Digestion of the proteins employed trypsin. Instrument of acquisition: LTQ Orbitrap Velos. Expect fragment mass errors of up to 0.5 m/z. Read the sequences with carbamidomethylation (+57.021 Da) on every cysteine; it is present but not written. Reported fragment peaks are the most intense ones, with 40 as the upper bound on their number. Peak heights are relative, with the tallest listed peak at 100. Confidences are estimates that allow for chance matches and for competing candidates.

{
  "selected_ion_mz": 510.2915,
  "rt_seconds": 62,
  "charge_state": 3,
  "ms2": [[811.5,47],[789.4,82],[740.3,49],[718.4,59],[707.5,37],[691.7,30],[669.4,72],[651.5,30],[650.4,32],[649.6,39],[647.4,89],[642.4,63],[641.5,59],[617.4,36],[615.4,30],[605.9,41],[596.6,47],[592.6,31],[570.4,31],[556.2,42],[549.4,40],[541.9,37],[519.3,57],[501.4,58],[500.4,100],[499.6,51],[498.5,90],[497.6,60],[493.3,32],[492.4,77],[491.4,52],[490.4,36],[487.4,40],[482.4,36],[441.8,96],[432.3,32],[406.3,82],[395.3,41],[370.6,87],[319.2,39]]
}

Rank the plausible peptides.
INVTQLAAAQSLATK
Probability: 0.99

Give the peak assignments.
319.2 y3, 432.3 y4, 519.3 y5, 647.4 y6, 718.4 y7, 789.4 y8, 395.3 y8^2+, 487.4 y10^2+, 556.2 b5, 669.4 b6, 740.3 b7, 370.6 b7^2+, 811.5 b8, 406.3 b8^2+, 441.8 b9^2+, 549.4 b11^2+, 605.9 b12^2+, 641.5 b13^2+

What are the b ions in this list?
b5, b6, b7, b8, b9, b11, b12 and b13.